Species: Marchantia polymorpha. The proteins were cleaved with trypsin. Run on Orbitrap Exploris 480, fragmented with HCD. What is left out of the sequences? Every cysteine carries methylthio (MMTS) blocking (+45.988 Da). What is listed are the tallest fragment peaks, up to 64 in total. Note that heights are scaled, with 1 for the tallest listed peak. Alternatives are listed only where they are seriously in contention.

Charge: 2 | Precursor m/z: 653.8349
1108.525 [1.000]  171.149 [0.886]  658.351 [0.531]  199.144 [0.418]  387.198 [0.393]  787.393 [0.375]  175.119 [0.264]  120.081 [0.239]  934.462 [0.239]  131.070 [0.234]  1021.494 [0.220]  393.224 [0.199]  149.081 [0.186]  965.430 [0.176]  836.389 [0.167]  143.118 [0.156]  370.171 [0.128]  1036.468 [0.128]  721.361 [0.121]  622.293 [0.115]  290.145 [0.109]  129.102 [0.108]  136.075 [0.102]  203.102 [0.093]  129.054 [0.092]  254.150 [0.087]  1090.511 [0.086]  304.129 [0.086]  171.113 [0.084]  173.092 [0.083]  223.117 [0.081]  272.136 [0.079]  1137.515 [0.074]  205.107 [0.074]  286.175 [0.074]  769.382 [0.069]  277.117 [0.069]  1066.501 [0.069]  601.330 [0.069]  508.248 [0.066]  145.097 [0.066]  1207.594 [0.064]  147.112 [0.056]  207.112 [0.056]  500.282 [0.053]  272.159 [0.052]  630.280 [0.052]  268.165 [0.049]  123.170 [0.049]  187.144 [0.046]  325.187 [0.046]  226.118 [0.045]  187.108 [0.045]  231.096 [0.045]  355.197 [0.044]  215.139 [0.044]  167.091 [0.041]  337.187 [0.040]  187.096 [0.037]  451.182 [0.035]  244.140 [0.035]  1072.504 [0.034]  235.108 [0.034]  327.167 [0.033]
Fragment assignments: 175.119 y1 +R, 290.145 y2 +N[Deamidated], 387.198 y3 +P, 500.282 y4 +L, 601.330 y5 +T, 658.351 y6 +G, 787.393 y7 +E, 934.462 y8 +F, 1021.494 y9 +S, 1108.525 y10 +S, 1207.594 y11 +V, 199.144 b2 +VV, 286.175 b3 +S, 272.136 y2-H2O, 370.171 y3-NH3, 769.382 y7-H2O, 1090.511 y10-H2O, 268.165 b3-H2O, 355.197 b4-H2O, 171.149 a2, 187.108 internal VS, 187.144 internal TL-CO, 207.112 internal SF-CO, 215.139 internal TL, 235.108 internal SF, 254.150 internal GTL-H2O, 272.159 internal GTL, 277.117 internal FE, 451.182 internal SSFE, 120.081 immonium F
Matches:
1) VVSSFEGTLPN[Deamidated]R	98%
Modifications: deamidation on N11
Elemental formula: C57H91N15O20
Calculated mass: 1305.6565 Da
Mass error: -0.9 ppm
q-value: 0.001
Protein match: dynamin GTPase (AXG93_1838s1110, A0A176WGT2)
Residues: 365-376
Taxon: Marchantia polymorpha
Measured neutral mass: 1305.655 Da
Order not fixed by the main ion series: none